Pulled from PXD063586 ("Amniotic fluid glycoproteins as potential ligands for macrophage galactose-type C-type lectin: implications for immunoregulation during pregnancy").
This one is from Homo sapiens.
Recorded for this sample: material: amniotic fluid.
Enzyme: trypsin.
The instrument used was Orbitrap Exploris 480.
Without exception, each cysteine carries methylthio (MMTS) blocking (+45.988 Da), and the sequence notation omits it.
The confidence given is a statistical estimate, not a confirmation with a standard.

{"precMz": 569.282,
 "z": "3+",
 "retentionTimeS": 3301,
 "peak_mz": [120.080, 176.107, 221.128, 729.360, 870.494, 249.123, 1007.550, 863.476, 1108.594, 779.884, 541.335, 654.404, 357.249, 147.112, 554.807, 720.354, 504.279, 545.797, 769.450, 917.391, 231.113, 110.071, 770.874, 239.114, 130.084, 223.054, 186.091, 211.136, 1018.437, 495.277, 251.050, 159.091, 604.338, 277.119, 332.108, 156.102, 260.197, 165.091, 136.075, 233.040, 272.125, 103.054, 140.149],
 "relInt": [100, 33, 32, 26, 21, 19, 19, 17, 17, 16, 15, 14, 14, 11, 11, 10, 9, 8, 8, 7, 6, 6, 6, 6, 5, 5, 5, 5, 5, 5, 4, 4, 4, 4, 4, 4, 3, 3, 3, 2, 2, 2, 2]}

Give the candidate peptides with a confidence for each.
FTCTVTHTDLPSPLK [0.99]

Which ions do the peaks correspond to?
110.07 imm(H)
120.08 imm(F)
130.08 y1-NH3
147.11 y1
221.13 a2
231.11 b2-H2O
233.04 int TC-H2O
239.11 int TH
249.12 b2
251.05 int TC
260.20 y2
357.25 y3
495.28 y9-H2O²⁺
504.28 y9²⁺
541.34 y5
545.80 y10-H2O²⁺
554.81 y10²⁺
604.34 y11²⁺
720.35 y13-H2O²⁺
729.36 y13²⁺
769.45 y7
770.87 y14-H2O²⁺
779.88 y14²⁺
870.49 y8
1007.55 y9
1108.59 y10